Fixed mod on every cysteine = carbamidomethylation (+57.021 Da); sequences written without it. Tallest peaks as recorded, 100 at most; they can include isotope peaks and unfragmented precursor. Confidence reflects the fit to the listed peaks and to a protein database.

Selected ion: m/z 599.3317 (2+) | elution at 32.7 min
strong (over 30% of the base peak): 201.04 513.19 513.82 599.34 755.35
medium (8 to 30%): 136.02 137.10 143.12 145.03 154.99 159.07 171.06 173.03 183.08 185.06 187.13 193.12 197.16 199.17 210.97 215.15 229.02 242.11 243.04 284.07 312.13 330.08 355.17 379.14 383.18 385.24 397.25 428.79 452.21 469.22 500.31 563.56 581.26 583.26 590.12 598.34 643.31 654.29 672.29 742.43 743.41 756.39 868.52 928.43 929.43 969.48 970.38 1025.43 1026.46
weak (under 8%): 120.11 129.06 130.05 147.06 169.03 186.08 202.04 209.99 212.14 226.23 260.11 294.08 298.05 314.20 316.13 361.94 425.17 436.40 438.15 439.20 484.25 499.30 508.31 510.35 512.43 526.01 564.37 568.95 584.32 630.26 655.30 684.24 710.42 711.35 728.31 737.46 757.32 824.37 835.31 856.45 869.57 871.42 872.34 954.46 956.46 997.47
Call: EVTITANNLSK(+8.01) - 99%
Modifications: a heavy SILAC label on K11; Elemental formula: C44[13C]6H88N12[15N]2O19; Monoisotopic mass: 1196.6492 Da; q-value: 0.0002; From protein: Transcription elongation factor SPT5 (SPT5, P27692); Protein positions: 622-632; Organism: Saccharomyces cerevisiae; Precursor neutral mass: 1196.649 Da; Order not shown by the fragments: E1-V2
Peak identities: 154.99 -> y1, 201.04 -> a2, 210.97 -> b2-H2O, 229.02 -> b2, 242.11 -> y2, 312.13 -> b3-H2O, 330.08 -> b3, 355.17 -> y3, 425.17 -> b4-H2O, 452.21 -> y4-NH3, 469.22 -> y4, 583.26 -> y5, 590.12 -> precursor-H2O++, 654.29 -> y6, 655.30 -> y6 M+1, 755.35 -> y7, 756.39 -> y7 M+1, 868.52 -> y8, 869.57 -> y8 M+1, 928.43 -> a9, 956.46 -> b9, 969.48 -> y9, 970.38 -> y9 M+1, 1025.43 -> b10-H2O

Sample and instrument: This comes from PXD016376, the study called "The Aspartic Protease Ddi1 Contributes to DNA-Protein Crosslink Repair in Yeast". Biological source: Saccharomyces cerevisiae. The study asks whether the conserved aspartic protease Ddi1 helps repair DNA-protein crosslinks in budding yeast. Chromatin from yeast lacking WSS1 and DDI1, complemented with either wild-type DDI1 or the protease-dead ddi1-D220A and treated with hydroxyurea, was compared by SILAC proteomics. Sample conditions: material: chromatin fraction. Proteins were digested with trypsin. Instrument: Orbitrap Fusion, HCD. The fragment scans are low resolution (about ±0.5 m/z).